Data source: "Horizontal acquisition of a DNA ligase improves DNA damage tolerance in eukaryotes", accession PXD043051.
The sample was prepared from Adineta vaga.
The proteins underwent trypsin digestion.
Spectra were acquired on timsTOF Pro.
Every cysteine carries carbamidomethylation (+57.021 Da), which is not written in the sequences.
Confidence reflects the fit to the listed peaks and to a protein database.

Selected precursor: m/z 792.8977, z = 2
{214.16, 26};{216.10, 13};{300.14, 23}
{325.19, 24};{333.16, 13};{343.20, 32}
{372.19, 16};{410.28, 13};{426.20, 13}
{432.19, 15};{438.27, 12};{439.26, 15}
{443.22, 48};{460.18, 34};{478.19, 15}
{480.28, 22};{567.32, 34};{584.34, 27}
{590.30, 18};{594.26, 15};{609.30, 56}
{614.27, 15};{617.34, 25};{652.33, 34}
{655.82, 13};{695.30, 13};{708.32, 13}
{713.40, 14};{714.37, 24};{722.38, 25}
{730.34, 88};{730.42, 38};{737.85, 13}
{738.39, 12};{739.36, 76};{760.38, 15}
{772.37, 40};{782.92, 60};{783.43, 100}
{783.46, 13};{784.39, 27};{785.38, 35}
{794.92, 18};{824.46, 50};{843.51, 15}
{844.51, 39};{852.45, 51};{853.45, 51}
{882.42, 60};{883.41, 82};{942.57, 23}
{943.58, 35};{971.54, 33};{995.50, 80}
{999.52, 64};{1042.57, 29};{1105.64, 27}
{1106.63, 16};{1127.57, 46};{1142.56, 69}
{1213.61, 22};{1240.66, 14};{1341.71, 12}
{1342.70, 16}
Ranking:
1. SGLNAFLCIGDVYR 90%
Elemental formula: C70H109N19O21S; Mass error: +2.7 ppm; Explained intensity: 22%; Cleavages seen: 6 of 13; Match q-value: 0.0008; Observed mass: 1583.781 Da
Labelled peaks: 609.30: y5, 722.38: y6, 882.42: y7, 995.50: y8, 1142.56: y9, 1213.61: y10, 372.19: b4, 443.22: b5, 590.30: b6, 655.82: y11-NH3(2+), 426.20: b5-NH3, 784.39: precursor-NH3(2+)